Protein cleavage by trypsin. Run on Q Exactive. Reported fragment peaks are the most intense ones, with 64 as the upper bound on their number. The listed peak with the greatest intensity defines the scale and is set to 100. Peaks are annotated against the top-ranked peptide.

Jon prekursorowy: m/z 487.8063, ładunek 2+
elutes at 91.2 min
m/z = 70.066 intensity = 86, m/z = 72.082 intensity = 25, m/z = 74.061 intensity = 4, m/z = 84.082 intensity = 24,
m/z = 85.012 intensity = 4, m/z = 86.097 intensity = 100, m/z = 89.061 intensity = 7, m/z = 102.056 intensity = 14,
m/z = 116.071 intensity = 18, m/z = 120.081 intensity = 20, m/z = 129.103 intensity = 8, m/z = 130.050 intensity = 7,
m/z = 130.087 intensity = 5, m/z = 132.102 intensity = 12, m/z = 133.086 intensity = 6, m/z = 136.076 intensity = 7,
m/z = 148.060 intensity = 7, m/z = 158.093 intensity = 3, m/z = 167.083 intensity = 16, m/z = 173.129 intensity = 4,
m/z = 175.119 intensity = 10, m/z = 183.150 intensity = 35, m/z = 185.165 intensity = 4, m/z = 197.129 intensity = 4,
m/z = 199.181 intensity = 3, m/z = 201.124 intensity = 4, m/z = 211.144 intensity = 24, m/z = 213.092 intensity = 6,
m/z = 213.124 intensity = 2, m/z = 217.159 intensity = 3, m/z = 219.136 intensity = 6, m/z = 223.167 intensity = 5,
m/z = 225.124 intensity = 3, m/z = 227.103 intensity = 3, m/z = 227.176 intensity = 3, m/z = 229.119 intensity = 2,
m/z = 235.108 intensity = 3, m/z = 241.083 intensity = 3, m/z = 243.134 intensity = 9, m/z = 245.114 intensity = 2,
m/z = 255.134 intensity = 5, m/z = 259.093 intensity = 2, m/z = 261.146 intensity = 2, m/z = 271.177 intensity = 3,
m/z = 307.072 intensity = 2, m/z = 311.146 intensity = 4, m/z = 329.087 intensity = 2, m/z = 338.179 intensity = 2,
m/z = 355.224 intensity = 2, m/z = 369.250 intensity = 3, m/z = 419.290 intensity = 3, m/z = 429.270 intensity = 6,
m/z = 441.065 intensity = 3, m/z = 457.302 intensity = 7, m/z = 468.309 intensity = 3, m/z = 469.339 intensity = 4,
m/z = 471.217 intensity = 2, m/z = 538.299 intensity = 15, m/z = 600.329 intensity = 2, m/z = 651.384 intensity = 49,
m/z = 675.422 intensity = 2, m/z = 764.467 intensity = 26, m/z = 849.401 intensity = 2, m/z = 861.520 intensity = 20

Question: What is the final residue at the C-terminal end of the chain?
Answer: Arginine (R)

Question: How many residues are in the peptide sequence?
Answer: Number of residues: 8.

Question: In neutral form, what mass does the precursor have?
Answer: 973.598 Da, the result of (m/z minus 1.00728) times 2.

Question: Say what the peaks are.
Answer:
m/z 175.119: y(1)
m/z 538.299: y(4)
m/z 651.384: y(5)
m/z 764.467: y(6)
m/z 861.520: y(7)
m/z 211.144: b(2)
m/z 158.093: y(1)-NH3
m/z 271.177: y(2)-NH3
m/z 183.150: a(2)
m/z 173.129: internal-LS-CO
m/z 199.181: internal-IL-CO
m/z 201.124: internal-LS
m/z 227.176: internal-IL
m/z 70.066: imm(P)
m/z 86.097: imm(L/I)
m/z 136.076: imm(Y)

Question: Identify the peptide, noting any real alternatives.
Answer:
- LPILSYLR (confidence 99%)

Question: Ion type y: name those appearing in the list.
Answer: y1, y4, y5, y6 and y7.

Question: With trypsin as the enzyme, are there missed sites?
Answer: No, none.

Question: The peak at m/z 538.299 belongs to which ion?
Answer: The annotation at m/z 538.299 is y(4), which stands for the last 4 residues (SYLR), charge 1+.

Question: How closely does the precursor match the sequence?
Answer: The calculated m/z equals 487.8053; accordingly, the error equals +2.0 ppm.